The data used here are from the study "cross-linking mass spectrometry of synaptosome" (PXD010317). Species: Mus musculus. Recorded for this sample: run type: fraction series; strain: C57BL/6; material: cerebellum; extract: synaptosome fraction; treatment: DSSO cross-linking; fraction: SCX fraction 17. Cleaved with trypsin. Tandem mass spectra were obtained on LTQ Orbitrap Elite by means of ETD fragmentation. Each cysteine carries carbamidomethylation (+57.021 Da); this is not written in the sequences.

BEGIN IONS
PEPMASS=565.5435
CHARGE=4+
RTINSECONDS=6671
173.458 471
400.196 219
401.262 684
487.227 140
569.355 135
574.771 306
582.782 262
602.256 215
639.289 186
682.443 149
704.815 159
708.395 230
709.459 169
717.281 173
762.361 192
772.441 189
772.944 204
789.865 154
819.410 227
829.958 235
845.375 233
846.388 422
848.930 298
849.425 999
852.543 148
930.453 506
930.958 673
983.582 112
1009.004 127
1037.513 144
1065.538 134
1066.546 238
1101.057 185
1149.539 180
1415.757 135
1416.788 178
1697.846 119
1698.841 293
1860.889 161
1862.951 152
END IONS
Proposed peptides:
  AVGRAPLAVMEGVFKDDSDPGK (99%)
PTMs: none
Theoretical neutral mass: 2258.1365 Da
Error: +3.7 ppm
Bonds covered: 12 of 21
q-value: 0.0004
From protein: ubiquitinyl hydrolase 1 (Usp31, E9Q6Y8)
Location: 929-950
Observed mass: 2258.145 Da
Residues the ladder does not order: A1-R4, A5-P6, A8-V9, G12-F14, D19-G21
Ions assigned:
401.262  c(4)
930.958  z(18)^2+ M+1
930.453  z(18)^2+
846.388  z(8)+1
574.771  z(11)^2+
829.958  c(16)^2+
845.375  z(8)
708.395  c(14)^2+
400.196  z(4)
602.256  z(6)
772.944  c(15)^2+ M+1
772.441  c(15)^2+
639.289  z(12)^2+
1149.539  z(11)+1
717.281  z(7)
704.815  z(13)^2+
789.865  z(15)^2+
682.443  c(7)
852.543  c(9)
487.227  z(5)
569.355  c(6)
1065.538  c(21)^2+
983.582  c(10)